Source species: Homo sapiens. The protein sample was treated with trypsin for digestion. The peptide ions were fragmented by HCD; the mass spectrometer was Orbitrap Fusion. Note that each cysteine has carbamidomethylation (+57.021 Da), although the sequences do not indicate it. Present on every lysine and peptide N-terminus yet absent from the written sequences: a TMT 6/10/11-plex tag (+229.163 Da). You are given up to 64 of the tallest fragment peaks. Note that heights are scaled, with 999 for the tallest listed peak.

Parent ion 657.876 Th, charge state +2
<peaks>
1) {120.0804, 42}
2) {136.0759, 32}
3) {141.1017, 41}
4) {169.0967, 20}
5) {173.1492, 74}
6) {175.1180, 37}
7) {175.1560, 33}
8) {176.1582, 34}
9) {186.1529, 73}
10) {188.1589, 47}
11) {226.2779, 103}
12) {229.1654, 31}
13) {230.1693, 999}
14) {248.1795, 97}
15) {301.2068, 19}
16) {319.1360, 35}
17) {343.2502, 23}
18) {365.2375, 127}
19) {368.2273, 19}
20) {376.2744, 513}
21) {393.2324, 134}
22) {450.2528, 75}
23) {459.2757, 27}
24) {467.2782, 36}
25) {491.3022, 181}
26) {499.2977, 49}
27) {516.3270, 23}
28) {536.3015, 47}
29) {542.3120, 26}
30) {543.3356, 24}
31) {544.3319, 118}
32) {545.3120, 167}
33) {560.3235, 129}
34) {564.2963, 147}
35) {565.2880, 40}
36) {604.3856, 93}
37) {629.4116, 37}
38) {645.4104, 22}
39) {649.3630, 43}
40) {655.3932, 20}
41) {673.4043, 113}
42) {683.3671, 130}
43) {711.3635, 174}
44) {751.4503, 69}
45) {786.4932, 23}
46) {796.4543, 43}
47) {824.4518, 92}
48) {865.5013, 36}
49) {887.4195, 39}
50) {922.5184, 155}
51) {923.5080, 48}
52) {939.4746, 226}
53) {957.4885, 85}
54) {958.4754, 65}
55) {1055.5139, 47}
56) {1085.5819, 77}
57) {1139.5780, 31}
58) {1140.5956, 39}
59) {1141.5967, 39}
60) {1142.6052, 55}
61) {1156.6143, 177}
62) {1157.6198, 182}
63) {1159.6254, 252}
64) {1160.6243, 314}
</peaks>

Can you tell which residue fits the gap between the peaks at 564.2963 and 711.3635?
Observed difference: 147.0672. Matching residue: phenylalanine (F). Residue mass: 147.0684.

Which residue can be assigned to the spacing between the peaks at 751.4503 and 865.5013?
The peaks are 114.0510 apart, matching asparagine (N) with residue mass 114.0429.

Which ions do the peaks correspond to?
  376.2744 y_1 +K
  491.3022 y_2 +D
  604.3856 y_3 +I
  751.4503 y_4 +F
  865.5013 y_5 +N
  922.5184 y_6 +G
  393.2324 b_1 +Y
  450.2528 b_2 +G
  564.2963 b_3 +N
  711.3635 b_4 +F
  824.4518 b_5 +I
  939.4746 b_6 +D
  365.2375 a_1
  536.3015 a_3
  683.3671 a_4
  796.4543 a_5
  649.3630 parent-NH3²⁺
  120.0804 imm. F
  136.0759 imm. Y
  230.1693 tag ion

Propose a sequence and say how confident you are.
YGNFIDK (prob. 99%)

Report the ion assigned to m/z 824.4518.
The signal at m/z 824.4518 corresponds to b_5, namely the first 5 residues (YGNFI), charge 1+.

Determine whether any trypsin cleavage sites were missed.
The peptide contains none.

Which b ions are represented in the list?
b1, b2, b3, b4, b5 and b6.